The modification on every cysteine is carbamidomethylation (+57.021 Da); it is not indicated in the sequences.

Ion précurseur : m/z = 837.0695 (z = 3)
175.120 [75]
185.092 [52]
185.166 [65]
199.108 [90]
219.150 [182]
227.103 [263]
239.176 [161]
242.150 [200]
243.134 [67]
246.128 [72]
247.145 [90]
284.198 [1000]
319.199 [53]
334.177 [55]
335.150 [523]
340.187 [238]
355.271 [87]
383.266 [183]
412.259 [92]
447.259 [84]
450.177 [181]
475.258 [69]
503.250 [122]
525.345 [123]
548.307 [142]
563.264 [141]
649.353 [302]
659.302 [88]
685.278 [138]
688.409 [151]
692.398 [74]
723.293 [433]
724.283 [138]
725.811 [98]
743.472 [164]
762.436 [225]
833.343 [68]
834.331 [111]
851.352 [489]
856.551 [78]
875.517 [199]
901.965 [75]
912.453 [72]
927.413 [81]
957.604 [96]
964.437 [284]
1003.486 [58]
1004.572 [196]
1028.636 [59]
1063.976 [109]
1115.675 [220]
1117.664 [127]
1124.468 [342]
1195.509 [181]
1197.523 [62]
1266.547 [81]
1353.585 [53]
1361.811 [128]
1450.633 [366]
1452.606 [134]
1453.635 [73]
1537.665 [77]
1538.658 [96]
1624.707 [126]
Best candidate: GLLVPELYSSPSAACIQCLDCR
Confidence: 0.99
PTMs: only the fixed ones
Elemental formula: C106H173N29O35S3
Monoisotopic mass: 2508.1811 Da
Precursor mass error: +2.2 ppm
Share of listed intensity explained: 60%
Bond coverage: 16 of 21
Source protein: Ski oncogene (SKI, P12755)
Protein's organism: Homo sapiens
Order not shown by the fragments: G1-L3, P5-Y8
Explained peaks: 175.120 is y_1 | 335.150 is y_2 | 450.177 is y_3 | 563.264 is y_4 | 723.293 is y_5 | 851.352 is y_6 | 964.437 is y_7 | 1124.468 is y_8 | 1195.509 is y_9 | 1266.547 is y_10 | 1353.585 is y_11 | 1450.633 is y_12 | 725.811 is y_12²⁺ | 1537.665 is y_13 | 1624.707 is y_14 | 1063.976 is y_18²⁺ | 284.198 is b_3 | 383.266 is b_4 | 833.343 is y_6-H2O | 834.331 is y_6-NH3 | 355.271 is a_4 | 185.092 is int(SP) | 199.108 is int(PE-CO) | 227.103 is int(PE) | 242.150 is int(IQ) | 243.134 is int(EL) | 340.187 is int(PEL) | 503.250 is int(PELY) | 1538.658 is y_13 isotope

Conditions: The material is from Homo sapiens. The sample: treatment: SP1 motif DNA; method: label-free; reduction/alkylation: DTT and iodoacetamide. Cleaved with trypsin. Fragmented by HCD.